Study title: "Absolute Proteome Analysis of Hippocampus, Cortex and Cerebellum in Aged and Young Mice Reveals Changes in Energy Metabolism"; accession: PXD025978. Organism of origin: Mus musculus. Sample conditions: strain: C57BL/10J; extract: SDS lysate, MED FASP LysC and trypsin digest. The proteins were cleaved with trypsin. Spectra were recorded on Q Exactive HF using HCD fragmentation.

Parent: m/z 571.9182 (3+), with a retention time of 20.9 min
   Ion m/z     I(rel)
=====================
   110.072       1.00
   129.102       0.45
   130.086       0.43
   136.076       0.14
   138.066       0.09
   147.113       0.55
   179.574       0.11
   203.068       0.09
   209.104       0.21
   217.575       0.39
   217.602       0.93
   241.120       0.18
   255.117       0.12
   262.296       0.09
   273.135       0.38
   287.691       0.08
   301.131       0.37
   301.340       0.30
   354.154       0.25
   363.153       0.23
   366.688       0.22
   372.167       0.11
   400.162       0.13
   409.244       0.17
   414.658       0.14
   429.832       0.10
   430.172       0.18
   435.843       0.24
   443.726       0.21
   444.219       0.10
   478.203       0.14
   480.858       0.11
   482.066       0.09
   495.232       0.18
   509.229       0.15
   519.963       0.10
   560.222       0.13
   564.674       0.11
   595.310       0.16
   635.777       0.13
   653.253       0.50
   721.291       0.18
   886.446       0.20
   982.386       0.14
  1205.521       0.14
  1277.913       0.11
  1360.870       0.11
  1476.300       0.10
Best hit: HYAHTDCPGHADYVK
How sure: near certain, 99%
Could also be: nothing close
Elemental formula: C75H104N22O23S
Monoisotopic mass: 1712.7365 Da
Explained intensity: 62%
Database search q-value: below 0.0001
From protein: Elongation factor Tu, mitochondrial (Tufm, Q8BFR5)
Residues: 121-135
Organism: Mus musculus
Precursor neutral mass: 1712.733 Da
Explained peaks:
y1 +K: 147.113
y3 +YV: 409.244
y5 +AD: 595.310
y6++ +H: 366.688
y8 +PG: 886.446
y8++: 443.726
y9++ +C: 495.232
y11 +TD: 1205.521
b2 +HY: 301.131
b3 +A: 372.167
b4 +H: 509.229
b4++: 255.117
b6++ +TD: 363.153
b7++ +C: 414.658
b9 +PG: 982.386
b10++ +H: 560.222
b12++ +AD: 653.253
y1-H2O: 129.102
y1-NH3: 130.086
b3-H2O: 354.154
a2: 273.135
int AH: 209.104
int PGHAD: 478.203
Imm-H: 110.072
Imm-Y: 136.076